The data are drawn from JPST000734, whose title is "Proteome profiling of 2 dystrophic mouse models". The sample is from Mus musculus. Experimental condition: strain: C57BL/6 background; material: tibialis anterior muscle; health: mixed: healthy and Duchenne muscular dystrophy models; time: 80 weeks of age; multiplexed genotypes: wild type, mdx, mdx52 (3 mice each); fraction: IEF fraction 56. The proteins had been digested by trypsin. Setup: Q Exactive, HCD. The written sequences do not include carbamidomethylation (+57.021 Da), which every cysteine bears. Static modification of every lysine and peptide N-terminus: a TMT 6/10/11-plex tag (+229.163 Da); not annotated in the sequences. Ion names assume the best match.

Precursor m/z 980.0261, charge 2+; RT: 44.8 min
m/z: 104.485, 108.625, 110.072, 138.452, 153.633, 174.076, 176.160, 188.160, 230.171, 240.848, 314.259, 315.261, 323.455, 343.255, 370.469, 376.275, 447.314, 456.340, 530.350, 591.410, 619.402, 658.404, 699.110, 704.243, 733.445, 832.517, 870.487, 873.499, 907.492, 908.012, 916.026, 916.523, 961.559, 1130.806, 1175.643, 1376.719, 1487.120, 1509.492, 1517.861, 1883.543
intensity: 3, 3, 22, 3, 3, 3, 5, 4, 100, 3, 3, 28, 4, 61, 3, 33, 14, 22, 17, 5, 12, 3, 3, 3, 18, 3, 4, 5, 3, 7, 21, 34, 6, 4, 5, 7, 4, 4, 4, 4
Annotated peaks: y1 +K (376.275) | y2 +A (447.314) | b1 +L (343.255) | b2 +L (456.340) | b3 +Y (619.402) | b4 +N (733.445) | b5 +V (832.517) | b6 +E (961.559) | y3-CH4SO (530.350) | a1 (315.261) | a3 (591.410) | intact tag (230.171)
Sequences that fit:
  LLYNVEM(ox)EQM(ox)AK (confidence 99%)
Molecular formula: C80[13C]8H145N17[15N]2O26S2; Theoretical neutral mass: 1958.0259 Da; Precursor mass error: +6.0 ppm; Intensity explained: 65%; Bond coverage: 8 of 11; Protein's organism: Mus musculus; Order not shown by the fragments: M7-M10